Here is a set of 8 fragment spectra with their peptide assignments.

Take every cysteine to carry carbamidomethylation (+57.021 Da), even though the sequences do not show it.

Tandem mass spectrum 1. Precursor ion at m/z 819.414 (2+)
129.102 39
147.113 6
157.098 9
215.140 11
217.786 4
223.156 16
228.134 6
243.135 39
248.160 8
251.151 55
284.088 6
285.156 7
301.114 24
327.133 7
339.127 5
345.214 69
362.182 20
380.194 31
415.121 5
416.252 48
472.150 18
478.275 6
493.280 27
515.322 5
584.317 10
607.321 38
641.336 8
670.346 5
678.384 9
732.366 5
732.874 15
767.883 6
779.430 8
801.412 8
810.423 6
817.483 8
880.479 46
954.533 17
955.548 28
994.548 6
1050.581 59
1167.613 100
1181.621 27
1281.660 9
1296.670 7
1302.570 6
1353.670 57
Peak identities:
y1: 147.11
y2: 248.16
y3: 345.21
y4: 416.25
y5: 515.32
y6: 678.38
y7: 779.43
y8: 880.48
y10: 1050.58
y11: 1181.62
y12: 1296.67
y13: 1353.67
b2: 157.10
b3: 285.16
y14-H2O²⁺: 732.37
a2: 129.10
precursor-H2O²⁺: 810.42
int(LT): 215.14
int(VQ): 228.13
int(QGD): 301.11
Rank 1: GVQGDMGLTTYVAPTK
Conf.: confident
Lower-ranked matches: -
Observed mass: 1636.813 Da

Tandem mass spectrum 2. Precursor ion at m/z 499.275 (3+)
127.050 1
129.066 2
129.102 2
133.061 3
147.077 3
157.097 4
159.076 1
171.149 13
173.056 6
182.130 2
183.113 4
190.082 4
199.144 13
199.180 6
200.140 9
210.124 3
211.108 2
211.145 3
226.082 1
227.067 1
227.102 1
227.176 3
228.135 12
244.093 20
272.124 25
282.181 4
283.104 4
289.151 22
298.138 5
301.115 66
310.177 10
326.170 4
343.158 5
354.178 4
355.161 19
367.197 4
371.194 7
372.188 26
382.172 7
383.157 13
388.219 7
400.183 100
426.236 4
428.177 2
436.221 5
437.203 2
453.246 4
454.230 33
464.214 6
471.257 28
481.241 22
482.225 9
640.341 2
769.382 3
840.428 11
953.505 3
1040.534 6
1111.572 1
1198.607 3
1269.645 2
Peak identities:
y6: 640.34
y7: 769.38
y8: 840.43
y9: 953.51
y10: 1040.53
y11: 1111.57
y12: 1198.61
y13: 1269.65
b2: 227.18
y1-H2O: 129.10
y4-H2O: 372.19
a2: 199.18
Rank 1: ILASASIAEHLAGDK
Conf.: probable
Lower-ranked matches: -
Observed mass: 1494.803 Da

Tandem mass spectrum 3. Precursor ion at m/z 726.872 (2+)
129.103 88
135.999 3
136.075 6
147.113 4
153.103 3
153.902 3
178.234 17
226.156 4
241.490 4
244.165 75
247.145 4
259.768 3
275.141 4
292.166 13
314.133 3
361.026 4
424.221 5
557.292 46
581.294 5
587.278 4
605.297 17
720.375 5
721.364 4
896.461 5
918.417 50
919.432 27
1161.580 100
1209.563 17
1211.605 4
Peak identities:
y1: 147.11
y2: 244.17
y5: 557.29
y11: 1161.58
y11²⁺: 581.29
b2: 292.17
b8: 896.46
b11²⁺: 605.30
y1-H2O: 129.10
y2-H2O: 226.16
b2-NH3: 275.14
int(PTD): 314.13
immonium Y: 136.08
Rank 1: YKPGSSLYPTDPK
Conf.: probable
Lower-ranked matches: -
Observed mass: 1451.729 Da

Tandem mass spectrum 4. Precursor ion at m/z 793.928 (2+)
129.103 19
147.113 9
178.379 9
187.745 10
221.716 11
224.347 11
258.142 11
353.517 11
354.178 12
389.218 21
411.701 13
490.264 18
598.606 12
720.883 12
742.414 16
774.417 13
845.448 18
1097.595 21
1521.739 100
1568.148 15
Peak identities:
y1: 147.11
y3: 389.22
y4: 490.26
y7: 774.42
y8: 845.45
b6: 742.41
b10: 1097.60
b13²⁺: 720.88
y1-H2O: 129.10
y2-NH3: 258.14
Rank 1: KKEEQVAANVTNQK
Conf.: probable
Lower-ranked matches: -
Observed mass: 1585.841 Da

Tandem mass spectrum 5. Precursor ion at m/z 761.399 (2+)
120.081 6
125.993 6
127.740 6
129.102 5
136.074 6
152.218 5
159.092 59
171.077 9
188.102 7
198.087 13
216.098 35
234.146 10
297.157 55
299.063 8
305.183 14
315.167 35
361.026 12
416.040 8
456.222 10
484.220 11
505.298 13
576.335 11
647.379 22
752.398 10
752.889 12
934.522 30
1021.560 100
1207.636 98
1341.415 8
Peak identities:
y2: 234.15
y3: 305.18
y5: 505.30
y6: 576.34
y7: 647.38
y10: 934.52
y11: 1021.56
y12: 1207.64
b2: 216.10
b3: 315.17
y1-H2O: 129.10
b2-H2O: 198.09
b3-H2O: 297.16
b4-NH3: 484.22
a2: 188.10
precursor-H2O²⁺: 752.40
precursor-NH3²⁺: 752.89
immonium W: 159.09
Rank 1: QSVWSSSIAATVASK
Conf.: confident
Lower-ranked matches: -
Observed mass: 1520.783 Da

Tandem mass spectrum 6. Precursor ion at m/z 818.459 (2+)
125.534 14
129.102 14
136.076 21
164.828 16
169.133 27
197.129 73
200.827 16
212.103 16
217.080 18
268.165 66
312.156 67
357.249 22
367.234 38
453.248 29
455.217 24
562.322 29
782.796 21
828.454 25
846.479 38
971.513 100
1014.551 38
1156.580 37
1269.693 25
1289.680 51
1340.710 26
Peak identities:
y8: 971.51
y10: 1156.58
y11: 1269.69
y12: 1340.71
b2: 197.13
b4: 367.23
y1-H2O: 129.10
a2: 169.13
int(PVA): 268.17
Rank 1: VPVALGQPEVELWAK
Conf.: probable
Lower-ranked matches: -
Observed mass: 1634.903 Da

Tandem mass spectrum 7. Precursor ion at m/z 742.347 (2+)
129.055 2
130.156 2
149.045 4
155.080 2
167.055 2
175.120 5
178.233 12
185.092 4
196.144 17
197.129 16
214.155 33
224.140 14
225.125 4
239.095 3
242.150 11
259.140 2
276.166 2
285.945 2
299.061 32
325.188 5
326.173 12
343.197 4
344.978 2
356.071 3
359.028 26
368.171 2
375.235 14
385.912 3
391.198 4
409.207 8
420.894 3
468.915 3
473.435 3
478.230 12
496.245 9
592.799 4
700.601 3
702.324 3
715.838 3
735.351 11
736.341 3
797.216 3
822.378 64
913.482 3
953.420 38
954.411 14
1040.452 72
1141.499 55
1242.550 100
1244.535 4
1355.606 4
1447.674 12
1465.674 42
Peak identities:
y1: 175.12
y2: 276.17
y3: 375.24
y6: 735.35
y7: 822.38
y8: 953.42
y9: 1040.45
y10: 1141.50
y11: 1242.55
b2: 242.15
b3: 343.20
y2-NH3: 259.14
b2-H2O: 224.14
b2-NH3: 225.13
b3-H2O: 325.19
b3-NH3: 326.17
a2: 214.16
Rank 1: QLTTSMSMNDVTR
Conf.: confident
Lower-ranked matches: -
Observed mass: 1482.679 Da

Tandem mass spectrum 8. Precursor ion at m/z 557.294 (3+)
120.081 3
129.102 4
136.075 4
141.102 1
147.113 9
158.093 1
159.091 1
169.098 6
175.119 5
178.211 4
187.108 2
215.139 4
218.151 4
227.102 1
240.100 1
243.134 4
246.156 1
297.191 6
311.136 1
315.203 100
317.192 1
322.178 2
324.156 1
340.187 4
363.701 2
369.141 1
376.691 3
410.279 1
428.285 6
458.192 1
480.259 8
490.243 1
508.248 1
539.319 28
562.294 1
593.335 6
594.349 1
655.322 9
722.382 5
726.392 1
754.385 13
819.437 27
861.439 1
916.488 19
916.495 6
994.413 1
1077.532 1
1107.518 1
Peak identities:
y1: 175.12
y2: 246.16
y3: 317.19
y4: 480.26
y5: 593.34
y6: 722.38
y7: 819.44
y8: 916.49
b5: 508.25
b6: 655.32
b7: 754.39
b10: 1077.53
y1-NH3: 158.09
b5-H2O: 490.24
a7: 726.39
int(PEL-H2O): 322.18
int(PPE): 324.16
int(PEL): 340.19
immonium F: 120.08
immonium Y: 136.08
Rank 1: SPVSHFVPPELYAAR
Conf.: confident
Lower-ranked matches: -
Observed mass: 1668.860 Da

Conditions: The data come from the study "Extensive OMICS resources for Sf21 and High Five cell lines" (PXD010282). The study covers Spodoptera frugiperda and Trichoplusia ni. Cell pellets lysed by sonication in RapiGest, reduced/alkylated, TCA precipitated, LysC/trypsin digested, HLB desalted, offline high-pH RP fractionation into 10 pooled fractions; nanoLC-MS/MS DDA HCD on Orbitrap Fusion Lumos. The proteins underwent trypsin digestion. Peaks come from MaxQuant's processed lists, in which most multiply charged fragments are given as 1+.